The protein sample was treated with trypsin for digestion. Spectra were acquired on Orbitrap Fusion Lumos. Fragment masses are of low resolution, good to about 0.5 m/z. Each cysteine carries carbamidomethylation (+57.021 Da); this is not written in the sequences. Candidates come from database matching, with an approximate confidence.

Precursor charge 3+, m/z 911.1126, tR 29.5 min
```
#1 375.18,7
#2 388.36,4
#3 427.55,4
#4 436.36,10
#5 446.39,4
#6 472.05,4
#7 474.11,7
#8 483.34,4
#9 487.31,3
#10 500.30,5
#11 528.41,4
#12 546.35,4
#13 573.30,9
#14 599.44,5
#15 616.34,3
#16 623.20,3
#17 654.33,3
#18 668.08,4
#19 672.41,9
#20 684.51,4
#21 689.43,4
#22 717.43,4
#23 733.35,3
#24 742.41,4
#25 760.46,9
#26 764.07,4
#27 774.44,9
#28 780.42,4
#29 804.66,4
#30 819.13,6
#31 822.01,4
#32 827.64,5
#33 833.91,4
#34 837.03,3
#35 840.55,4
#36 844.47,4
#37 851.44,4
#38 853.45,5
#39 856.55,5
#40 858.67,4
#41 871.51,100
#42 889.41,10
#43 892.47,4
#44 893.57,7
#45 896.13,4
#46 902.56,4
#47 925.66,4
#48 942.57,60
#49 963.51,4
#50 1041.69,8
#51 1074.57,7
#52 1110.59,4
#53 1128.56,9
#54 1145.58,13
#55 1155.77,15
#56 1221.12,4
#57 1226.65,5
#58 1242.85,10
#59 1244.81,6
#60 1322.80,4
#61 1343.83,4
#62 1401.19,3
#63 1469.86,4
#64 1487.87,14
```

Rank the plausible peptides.
* PYNVTNAEGQAVSGTSNVAPGTEVNVR 99%

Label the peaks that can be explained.
375.18 b3
388.36 y3
436.36 y8^2
487.31 y4
573.30 b11^2
599.44 y5-17
616.34 y5
672.41 y13^2 or b6-17
689.43 b6
717.43 y6
742.41 b7-18
760.46 b7
774.44 y7
871.51 y8
889.41 b8
893.57 y18^2
942.57 y9
1041.69 y10
1074.57 b10
1128.56 b11-17
1145.58 b11
1155.77 y11
1226.65 b12-18
1242.85 y12
1244.81 b12
1343.83 y13
1487.87 y15

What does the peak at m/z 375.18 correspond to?
You are looking at b3 at m/z 375.18, which corresponds to the first 3 residues (PYN), charge 1+.

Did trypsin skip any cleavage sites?
Missed cleavages: none.

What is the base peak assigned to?
m/z 871.51, ion y8, the last 8 residues (PGTEVNVR), charge 1+.